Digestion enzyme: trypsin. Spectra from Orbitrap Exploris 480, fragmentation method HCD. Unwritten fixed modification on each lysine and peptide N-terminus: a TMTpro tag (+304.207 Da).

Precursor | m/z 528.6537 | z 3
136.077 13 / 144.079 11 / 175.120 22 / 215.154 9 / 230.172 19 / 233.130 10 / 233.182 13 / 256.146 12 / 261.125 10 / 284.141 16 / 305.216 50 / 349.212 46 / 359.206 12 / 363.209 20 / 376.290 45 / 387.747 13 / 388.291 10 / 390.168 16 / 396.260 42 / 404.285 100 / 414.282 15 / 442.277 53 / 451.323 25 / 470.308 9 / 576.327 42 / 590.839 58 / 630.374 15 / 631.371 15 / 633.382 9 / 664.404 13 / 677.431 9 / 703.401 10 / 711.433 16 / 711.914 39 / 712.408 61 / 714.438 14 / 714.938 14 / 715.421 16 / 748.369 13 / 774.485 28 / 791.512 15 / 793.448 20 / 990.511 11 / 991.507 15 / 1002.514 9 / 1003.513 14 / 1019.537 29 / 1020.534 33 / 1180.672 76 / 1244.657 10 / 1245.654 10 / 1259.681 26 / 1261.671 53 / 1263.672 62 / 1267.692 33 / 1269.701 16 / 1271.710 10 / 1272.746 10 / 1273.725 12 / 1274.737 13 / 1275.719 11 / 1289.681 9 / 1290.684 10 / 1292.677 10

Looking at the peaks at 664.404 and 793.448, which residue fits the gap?
Delta = 129.044; match: glutamate (E) (residue mass 129.043).

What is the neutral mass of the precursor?
It is 1582.939 Da, since (m/z − 1.00728) × 3 gives that value.

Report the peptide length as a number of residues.
The peptide is 8 residues long.

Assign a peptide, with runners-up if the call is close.
VPYEPSRK - 0.85

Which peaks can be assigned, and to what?
404.29 (b(1)); 1180.67 (y(7)); 590.84 (y(7)++); 305.22 (cleaved tag); 376.29 (a(1)); 396.26 (y(4)++); 774.49 (y(4)-NH3); 451.32 (y(1)); 793.45 (b(4)); 390.17 (internal PYE); 791.51 (y(4)); 136.08 (Y immonium); 387.75 (y(4)-NH3++); 664.40 (b(3)); 677.43 (y(3)-NH3)

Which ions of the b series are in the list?
b1, b3 and b4.

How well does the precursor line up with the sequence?
Calc. m/z 528.6516, error +4.1 ppm.

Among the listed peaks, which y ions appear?
y1, y4 and y7.